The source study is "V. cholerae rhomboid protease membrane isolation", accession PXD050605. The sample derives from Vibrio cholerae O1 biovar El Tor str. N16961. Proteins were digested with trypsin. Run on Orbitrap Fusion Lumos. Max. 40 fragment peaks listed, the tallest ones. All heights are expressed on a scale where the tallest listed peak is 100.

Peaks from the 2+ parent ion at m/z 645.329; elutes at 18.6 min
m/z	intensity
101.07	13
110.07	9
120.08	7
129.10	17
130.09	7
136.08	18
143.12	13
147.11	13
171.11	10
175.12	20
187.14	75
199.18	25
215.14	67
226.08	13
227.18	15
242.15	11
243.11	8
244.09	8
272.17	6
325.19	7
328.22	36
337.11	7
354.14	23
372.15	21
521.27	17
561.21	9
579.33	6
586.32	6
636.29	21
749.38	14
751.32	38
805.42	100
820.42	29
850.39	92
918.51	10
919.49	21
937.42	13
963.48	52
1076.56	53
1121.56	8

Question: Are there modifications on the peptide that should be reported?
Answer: No.

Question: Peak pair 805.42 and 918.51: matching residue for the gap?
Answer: The step is 113.09; leucine or isoleucine (L/I) has residue mass 113.08 and matches it.

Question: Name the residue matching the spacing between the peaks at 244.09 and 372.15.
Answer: gap=128.06; residue=glutamine (Q); residue mass=128.06

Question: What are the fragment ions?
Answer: 101.07 -> immonium Q | 136.08 -> immonium Y | 175.12 -> y1 | 226.08 -> b2-18 | 244.09 -> b2 | 354.14 -> b3-18 | 372.15 -> b3 | 579.33 -> y4 | 805.42 -> y6 | 918.51 -> y7

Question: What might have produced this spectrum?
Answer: ENQIPELYQR - 0.99
Looks chimeric with: TILIVDDSSTAR (2+), giving 215.14 -> b2 | 328.22 -> b3 | 521.27 -> y5 | 636.29 -> y6 | 751.32 -> y7 | 850.39 -> y8 | 963.48 -> y9 | 1076.56 -> y10